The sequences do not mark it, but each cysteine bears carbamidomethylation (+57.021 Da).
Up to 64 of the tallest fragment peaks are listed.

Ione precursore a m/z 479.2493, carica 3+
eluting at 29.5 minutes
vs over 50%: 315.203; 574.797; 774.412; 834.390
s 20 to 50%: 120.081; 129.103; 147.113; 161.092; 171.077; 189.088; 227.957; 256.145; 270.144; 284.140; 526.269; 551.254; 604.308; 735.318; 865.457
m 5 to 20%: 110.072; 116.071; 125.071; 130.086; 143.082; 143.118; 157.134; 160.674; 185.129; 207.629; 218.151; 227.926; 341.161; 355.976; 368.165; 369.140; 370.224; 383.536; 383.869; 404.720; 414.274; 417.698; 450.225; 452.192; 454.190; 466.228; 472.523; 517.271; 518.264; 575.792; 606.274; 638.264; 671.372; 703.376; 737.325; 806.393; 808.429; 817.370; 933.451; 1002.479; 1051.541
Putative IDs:
1) TSVPWGHQEVPAK [confident]
Formula: C65H98N18O19
Calculated mass: 1434.7256 Da
Backbone bonds with an ion: 10 of 12
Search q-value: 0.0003
Taxon: Heterocephalus glaber
Measured neutral mass: 1434.726 Da
Order taken from the database: T1-S2, Q8-E9
Peaks accounted for: {"110.072": "immonium H", "129.103": "y1-H2O", "130.086": "y1-NH3", "147.113": "y1", "161.092": "a2", "171.077": "b2-H2O", "189.088": "b2", "218.151": "y2", "256.145": "int(PW-CO)", "270.144": "b3-H2O", "284.140": "int(PW)", "315.203": "y3", "341.161": "int(PWG)", "383.536": "y10+++", "383.869": "y10+++ isotope", "404.720": "y7++", "414.274": "y4", "452.192": "int(GHQE)", "517.271": "y9-H2O++", "526.269": "y9++", "574.797": "y10++", "671.372": "y6", "808.429": "y7", "865.457": "y8", "1051.541": "y9"}

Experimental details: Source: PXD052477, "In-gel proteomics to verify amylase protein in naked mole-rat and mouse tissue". The study's record names Mus musculus and Heterocephalus glaber. Sample details: extract: in-gel tryptic digest. Digestion protease: trypsin. Instrument: Orbitrap Exploris 480, HCD.